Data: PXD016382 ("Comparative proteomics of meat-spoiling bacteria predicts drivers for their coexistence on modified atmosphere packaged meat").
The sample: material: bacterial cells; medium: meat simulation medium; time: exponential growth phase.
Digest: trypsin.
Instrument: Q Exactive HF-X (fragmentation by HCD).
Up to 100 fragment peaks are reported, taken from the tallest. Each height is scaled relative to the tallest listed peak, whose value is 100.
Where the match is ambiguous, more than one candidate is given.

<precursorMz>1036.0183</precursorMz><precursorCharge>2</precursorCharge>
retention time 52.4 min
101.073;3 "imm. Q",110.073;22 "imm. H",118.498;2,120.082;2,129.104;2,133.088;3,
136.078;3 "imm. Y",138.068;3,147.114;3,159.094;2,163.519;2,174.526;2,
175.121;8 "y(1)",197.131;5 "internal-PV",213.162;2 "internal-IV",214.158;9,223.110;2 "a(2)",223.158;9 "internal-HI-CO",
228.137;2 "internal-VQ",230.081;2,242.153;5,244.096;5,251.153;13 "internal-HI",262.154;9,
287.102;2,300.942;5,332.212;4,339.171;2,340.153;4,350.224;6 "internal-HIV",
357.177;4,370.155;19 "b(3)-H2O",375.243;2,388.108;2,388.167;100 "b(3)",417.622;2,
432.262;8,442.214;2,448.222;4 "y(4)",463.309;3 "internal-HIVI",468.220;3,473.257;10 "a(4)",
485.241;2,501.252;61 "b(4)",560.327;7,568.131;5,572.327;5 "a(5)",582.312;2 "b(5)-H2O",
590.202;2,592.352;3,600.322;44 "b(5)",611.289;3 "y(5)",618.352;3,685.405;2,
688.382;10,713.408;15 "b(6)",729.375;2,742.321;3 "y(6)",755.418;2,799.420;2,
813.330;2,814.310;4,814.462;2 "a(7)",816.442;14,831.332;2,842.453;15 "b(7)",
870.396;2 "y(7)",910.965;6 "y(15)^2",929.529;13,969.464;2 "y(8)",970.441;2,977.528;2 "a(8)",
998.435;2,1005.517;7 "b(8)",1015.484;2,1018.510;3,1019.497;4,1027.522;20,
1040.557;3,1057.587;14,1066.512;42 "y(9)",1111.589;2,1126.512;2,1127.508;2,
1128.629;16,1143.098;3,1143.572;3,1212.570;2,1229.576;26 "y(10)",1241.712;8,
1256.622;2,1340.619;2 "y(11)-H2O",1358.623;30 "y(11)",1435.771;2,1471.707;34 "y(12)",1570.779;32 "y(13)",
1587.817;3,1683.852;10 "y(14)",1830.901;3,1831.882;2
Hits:
1. SYHIVIEYPVQMYSGER (99%)
PTMs: none | Monoisotopic mass: 2069.9881 Da | Precursor mass error: +16.4 ppm | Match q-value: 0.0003 | Neutral mass: 2070.022 Da | Order not fixed by the main ion series: S1-Y2, S14-E16